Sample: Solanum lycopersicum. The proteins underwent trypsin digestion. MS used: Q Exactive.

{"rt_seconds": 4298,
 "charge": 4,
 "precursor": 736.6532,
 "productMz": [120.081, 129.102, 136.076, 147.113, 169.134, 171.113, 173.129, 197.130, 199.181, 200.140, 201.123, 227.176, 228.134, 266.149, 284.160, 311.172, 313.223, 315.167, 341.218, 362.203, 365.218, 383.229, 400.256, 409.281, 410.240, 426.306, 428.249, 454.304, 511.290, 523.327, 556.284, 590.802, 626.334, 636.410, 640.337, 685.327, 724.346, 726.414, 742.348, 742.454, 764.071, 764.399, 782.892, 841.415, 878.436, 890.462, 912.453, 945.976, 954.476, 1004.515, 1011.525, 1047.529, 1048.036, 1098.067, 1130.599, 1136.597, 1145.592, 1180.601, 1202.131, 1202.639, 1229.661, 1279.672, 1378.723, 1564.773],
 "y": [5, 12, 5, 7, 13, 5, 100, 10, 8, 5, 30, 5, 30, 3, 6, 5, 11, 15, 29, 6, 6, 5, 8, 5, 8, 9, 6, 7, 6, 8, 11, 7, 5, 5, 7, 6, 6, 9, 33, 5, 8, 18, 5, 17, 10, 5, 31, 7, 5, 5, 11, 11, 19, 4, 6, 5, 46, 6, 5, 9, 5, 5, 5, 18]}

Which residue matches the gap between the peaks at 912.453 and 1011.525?
Gap: 99.072 | Match: valine (V) | Residue mass: 99.068

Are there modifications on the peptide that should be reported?
None.

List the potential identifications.
1. TVGGILLPVSVQSKPNGGEVVAVGEGHSAGK - 0.99

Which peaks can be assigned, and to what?
- y1-H2O, 129.102
- y1, 147.113
- internal PV-CO, 169.134
- internal GI, 171.113
- a2, 173.129
- internal PV, 197.130
- internal IL-CO, 199.181
- internal VQ-CO, 200.140
- b2, 201.123
- internal IL, 227.176
- internal VQ, 228.134
- internal PVS-H2O, 266.149
- internal PVS, 284.160
- b4, 315.167
- internal GGIL, 341.218
- y4, 362.203
- internal PVSV, 383.229
- a5, 400.256
- b5-H2O, 410.240
- b5, 428.249
- internal PVSVQ, 511.290
- b6-H2O, 523.327
- y6, 556.284
- b7-H2O, 636.410
- y7, 685.327
- y8, 742.348
- y24+++, 764.071
- y24+++ iso1, 764.399
- y17++, 782.892
- y9, 841.415
- y10, 912.453
- y20-NH3++, 945.976
- y20++, 954.476
- y11, 1011.525
- y22++, 1047.529
- y22++ iso1, 1048.036
- y24-H2O++, 1136.597
- y24++, 1145.592
- y25++, 1202.131
- y25++ iso1, 1202.639
- y17, 1564.773

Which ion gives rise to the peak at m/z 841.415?
That's y9 at m/z 841.415, in other words the last 9 residues (VGEGHSAGK), charge 1+.

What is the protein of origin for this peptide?
20 kDa chaperonin, chloroplastic (Cpn21, Q9M5A8), residues 80 to 110.